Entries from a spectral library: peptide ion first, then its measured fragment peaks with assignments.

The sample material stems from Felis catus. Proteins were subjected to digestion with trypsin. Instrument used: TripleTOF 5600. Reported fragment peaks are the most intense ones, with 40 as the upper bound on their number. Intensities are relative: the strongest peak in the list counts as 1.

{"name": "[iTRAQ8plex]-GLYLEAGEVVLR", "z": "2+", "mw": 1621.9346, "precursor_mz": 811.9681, "peaks": [[143.105, 0.032], [145.105, 0.032], [175.120, 0.108, "y1"], [201.183, 0.057], [203.184, 0.039], [205.191, 0.037], [362.231, 0.134, "b1"], [437.250, 0.046], [447.320, 0.068, "a2"], [475.315, 0.094, "b2"], [486.338, 0.059, "y4"], [592.358, 0.033], [610.380, 0.030, "a3"], [638.373, 0.096, "b3"], [672.407, 0.032, "y6"], [691.415, 0.038], [743.441, 0.114, "y7"], [751.461, 0.036, "b4"], [872.482, 0.087, "y8"], [880.503, 0.076, "b5"], [934.490, 0.093], [934.524, 0.033], [985.566, 0.069, "y9"], [985.601, 0.036], [1137.594, 0.043, "b8"], [1148.599, 0.090], [1148.641, 0.132, "y10"], [1261.684, 0.040], [1261.729, 0.046, "y11"], [1318.721, 0.648], [1318.770, 0.086], [1320.687, 0.046], [1320.771, 0.044], [1402.752, 0.038], [1474.841, 0.048], [1476.788, 0.037], [1476.833, 0.042], [1478.826, 0.035], [1480.861, 0.032], [1622.929, 1.000, "p"]]}
Match probability: 0.99

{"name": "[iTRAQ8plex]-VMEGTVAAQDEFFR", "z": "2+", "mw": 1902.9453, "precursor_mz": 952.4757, "peaks": [[139.087, 0.033], [141.095, 0.022], [143.102, 0.048], [145.106, 0.053], [147.109, 0.025], [158.094, 0.022, "y1-NH3"], [175.118, 0.085, "y1"], [201.182, 0.071], [203.182, 0.030], [205.191, 0.033], [219.192, 0.042], [304.226, 0.037], [305.211, 0.073, "cleaved tag"], [361.221, 0.030], [376.246, 0.055], [376.284, 0.040, "a1"], [404.278, 0.242, "b1"], [405.270, 0.021], [418.290, 0.053], [469.252, 0.040, "y3"], [475.312, 0.030], [535.321, 0.064, "b2"], [588.392, 0.021], [598.296, 0.145, "y4"], [664.354, 0.055, "b3"], [798.444, 0.034], [862.409, 0.029], [912.440, 0.022], [921.476, 0.024], [983.454, 0.024, "y8"], [984.479, 0.022], [999.546, 0.030], [1240.573, 0.027, "y11"], [1240.622, 0.021], [1241.585, 0.047], [1369.576, 0.021], [1369.632, 0.039, "y12"], [1370.658, 0.023], [1903.067, 0.080], [1903.952, 1.000, "p"]]}
Match probability: 0.99

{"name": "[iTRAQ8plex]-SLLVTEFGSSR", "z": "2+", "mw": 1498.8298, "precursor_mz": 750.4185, "peaks": [[136.076, 0.045], [143.110, 0.035], [145.104, 0.043], [175.120, 0.096, "y1"], [201.184, 0.082], [203.185, 0.040], [205.191, 0.034], [219.195, 0.054], [221.196, 0.026], [305.208, 0.043], [374.229, 0.062], [392.239, 0.091, "b1"], [404.283, 0.038], [451.317, 0.042], [505.322, 0.066, "b2"], [553.274, 0.072, "y5"], [618.408, 0.081, "b3"], [717.485, 0.030, "b4"], [783.369, 0.066, "y7"], [882.399, 0.029], [882.432, 0.053, "y8"], [995.495, 0.031], [995.525, 0.035, "y9"], [996.517, 0.045], [1108.606, 0.040, "y10"], [1109.588, 0.042], [1195.612, 0.291], [1195.659, 0.252], [1196.572, 0.041], [1196.689, 0.054], [1280.658, 0.040], [1281.635, 0.025], [1351.685, 0.037], [1352.731, 0.035], [1355.722, 0.033], [1355.767, 0.046], [1357.691, 0.032], [1357.732, 0.038], [1481.830, 0.041], [1499.833, 1.000, "p"]]}
Match probability: 0.99